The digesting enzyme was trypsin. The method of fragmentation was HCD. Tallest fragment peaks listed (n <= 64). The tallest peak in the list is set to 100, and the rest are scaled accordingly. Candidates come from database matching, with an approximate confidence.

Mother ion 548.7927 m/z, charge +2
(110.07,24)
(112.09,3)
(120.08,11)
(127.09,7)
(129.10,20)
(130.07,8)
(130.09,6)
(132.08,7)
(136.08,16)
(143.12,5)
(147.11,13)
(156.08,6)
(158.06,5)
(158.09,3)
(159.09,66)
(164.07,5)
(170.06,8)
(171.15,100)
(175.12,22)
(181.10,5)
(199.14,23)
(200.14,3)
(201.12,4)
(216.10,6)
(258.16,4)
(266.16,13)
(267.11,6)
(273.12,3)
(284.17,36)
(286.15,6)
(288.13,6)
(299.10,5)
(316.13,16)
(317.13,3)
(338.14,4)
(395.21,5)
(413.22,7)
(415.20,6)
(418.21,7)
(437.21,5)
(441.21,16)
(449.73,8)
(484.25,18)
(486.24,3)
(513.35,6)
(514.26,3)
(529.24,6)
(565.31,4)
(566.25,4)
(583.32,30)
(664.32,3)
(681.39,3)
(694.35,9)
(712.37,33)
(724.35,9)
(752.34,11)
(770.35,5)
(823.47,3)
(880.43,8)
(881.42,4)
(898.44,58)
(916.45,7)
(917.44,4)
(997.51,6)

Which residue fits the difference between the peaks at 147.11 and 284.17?
The two peaks differ by 137.06; this matches histidine (H), residue mass 137.06.

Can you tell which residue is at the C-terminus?
K, lysine.

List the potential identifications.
{"VVWEVAEHK": "confident"}

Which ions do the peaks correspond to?
147.11 y_1, 284.17 y_2, 413.22 y_3, 484.25 y_4, 583.32 y_5, 712.37 y_6, 898.44 y_7, 449.73 y_7(2+), 997.51 y_8, 199.14 b_2, 514.26 b_4, 129.10 y_1-H2O, 130.09 y_1-NH3, 266.16 y_2-H2O, 395.21 y_3-H2O, 565.31 y_5-H2O, 694.35 y_6-H2O, 880.43 y_7-H2O, 881.42 y_7-NH3, 441.21 y_7-NH3(2+), 171.15 a_2, 258.16 internal-VW-CO, 267.11 internal-EH, 286.15 internal-VW, 288.13 internal-WE-CO, 316.13 internal-WE, 338.14 internal-AEH, 415.20 internal-VWE, 437.21 internal-VAEH, 110.07 H immonium, 159.09 W immonium